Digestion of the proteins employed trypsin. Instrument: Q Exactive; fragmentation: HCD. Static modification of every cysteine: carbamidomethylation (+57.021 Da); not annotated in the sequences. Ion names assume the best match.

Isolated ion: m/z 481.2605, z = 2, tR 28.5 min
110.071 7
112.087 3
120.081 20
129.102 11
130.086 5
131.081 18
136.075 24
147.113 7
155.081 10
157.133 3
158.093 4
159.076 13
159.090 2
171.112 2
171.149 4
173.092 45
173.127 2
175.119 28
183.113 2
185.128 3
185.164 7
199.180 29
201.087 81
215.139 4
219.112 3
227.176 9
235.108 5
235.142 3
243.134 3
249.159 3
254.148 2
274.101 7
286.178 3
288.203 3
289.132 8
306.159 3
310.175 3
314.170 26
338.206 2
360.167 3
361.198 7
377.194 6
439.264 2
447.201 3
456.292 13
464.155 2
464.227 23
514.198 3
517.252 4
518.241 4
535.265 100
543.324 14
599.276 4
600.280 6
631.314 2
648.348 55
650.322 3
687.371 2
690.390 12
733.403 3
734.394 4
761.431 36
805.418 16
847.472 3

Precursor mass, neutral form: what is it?
From (m/z − 1.00728) × 2 we get 960.506 Da.

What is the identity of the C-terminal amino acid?
The residue is arginine (R).

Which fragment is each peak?
175.119 is y1+ +R, 306.159 is y2+ +M, 377.194 is y3+ +A, 464.227 is y4+ +S, 535.265 is y5+ +A, 648.348 is y6+ +I, 761.431 is y7+ +L, 201.087 is b2+ +AE, 314.170 is b3+ +L, 158.093 is y1-NH3+, 289.132 is y2-NH3+, 360.167 is y3-NH3+, 447.201 is y4-NH3+, 517.252 is y5-H2O+, 518.241 is y5-NH3+, 173.092 is a2+, 286.178 is a3+, 131.081 is internal-AS-CO, 157.133 is internal-IA-CO, 159.076 is internal-AS, 185.128 is internal-IA, 199.180 is internal-LI-CO, 215.139 is internal-EL-CO, 227.176 is internal-LI, 243.134 is internal-EL, 112.087 is R-NH3 immonium

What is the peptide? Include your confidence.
{"AELIASAMR": 0.99}

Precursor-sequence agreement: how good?
m/z (calc) = 481.2604; error = +0.2 ppm.

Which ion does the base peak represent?
m/z 535.265 is assigned as y5+, that is, the last 5 residues (ASAMR), charge 1+.

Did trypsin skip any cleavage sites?
No site was missed.